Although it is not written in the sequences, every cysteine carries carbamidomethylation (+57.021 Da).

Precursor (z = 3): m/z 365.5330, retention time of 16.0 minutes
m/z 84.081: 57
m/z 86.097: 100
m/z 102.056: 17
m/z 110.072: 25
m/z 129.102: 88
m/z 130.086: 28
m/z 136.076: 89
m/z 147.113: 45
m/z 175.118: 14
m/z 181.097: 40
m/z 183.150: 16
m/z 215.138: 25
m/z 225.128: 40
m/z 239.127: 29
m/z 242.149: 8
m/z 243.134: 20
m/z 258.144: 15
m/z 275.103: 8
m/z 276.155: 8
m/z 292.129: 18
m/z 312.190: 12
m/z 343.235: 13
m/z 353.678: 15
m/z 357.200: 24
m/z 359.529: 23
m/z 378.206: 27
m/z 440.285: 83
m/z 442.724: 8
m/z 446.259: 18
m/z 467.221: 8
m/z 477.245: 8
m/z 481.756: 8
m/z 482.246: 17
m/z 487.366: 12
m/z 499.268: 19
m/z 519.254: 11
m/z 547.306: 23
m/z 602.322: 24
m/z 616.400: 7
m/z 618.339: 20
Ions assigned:
147.113 y1 +K
276.155 y2 +E
446.259 y4 +GL
547.306 y5 +T
618.339 y6 +A
378.206 y7 2+ +H
442.724 y8 2+ +E
499.268 y9 2+ +L
477.245 b4
239.127 b4 2+
353.678 b7 2+ +ATG
129.102 y1-H2O
130.086 y1-NH3
258.144 y2-H2O
183.150 a2
312.190 a3
359.529 prec-H2O 3+
215.138 internal-LE-CO
243.134 internal-LE
84.081 K-NH3 immonium
86.097 L/I immonium
102.056 E immonium
110.072 H immonium
Interpretation: PLEHATGLEK, confident
Modified residues: none
Precursor mass error: +0.4 ppm
Source protein: Uncharacterized protein (PSYICH_LOCUS10974, A0A9P0CYT5)
Organism: Psylliodes chrysocephalus

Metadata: The sample is from Psylliodes chrysocephalus. Sample conditions: material: whole body, adult females (pool of 4). Proteolysis: trypsin. Precursors were fragmented using HCD; instrument: Q Exactive.